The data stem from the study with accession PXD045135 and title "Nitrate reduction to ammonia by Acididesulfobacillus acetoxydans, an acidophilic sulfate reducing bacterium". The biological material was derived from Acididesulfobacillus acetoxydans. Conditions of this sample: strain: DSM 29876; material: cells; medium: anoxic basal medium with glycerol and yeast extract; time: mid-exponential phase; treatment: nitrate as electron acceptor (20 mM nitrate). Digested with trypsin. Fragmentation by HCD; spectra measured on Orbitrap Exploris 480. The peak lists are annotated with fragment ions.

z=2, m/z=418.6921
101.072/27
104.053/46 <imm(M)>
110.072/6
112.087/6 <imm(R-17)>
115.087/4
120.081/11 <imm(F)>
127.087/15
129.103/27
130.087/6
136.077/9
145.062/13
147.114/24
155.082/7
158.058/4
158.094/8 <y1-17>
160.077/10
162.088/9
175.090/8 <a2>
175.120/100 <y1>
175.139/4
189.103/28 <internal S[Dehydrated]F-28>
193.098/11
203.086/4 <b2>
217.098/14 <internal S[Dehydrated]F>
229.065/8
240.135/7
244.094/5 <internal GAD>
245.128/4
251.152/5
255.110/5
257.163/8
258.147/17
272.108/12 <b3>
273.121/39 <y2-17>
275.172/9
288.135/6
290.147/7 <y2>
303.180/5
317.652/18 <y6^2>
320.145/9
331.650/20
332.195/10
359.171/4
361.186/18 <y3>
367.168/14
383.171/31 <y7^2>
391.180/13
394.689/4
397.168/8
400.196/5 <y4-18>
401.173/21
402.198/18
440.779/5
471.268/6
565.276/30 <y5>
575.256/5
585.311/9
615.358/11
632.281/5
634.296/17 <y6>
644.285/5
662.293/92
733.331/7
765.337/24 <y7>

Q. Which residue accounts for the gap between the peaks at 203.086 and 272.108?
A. The spacing of 69.022 matches serine (S) with dehydration, whose residue mass is 69.021.

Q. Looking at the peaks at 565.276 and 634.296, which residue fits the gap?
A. For a gap of 69.020, the match is serine (S) with dehydration, with residue mass 69.021.

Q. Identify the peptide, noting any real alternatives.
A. AMS[Dehydrated]FGADR, 85%; alternatively none of these, 15%

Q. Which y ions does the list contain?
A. y1, y2, y3, y5, y6 and y7.

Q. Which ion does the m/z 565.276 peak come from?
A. The ion observed at m/z 565.276 is y5. It represents the last 5 residues (FGADR), charge 1+.

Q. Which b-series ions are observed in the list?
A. b2 and b3.

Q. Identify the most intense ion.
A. m/z 175.120, ion y1, the last residue (R), charge 1+.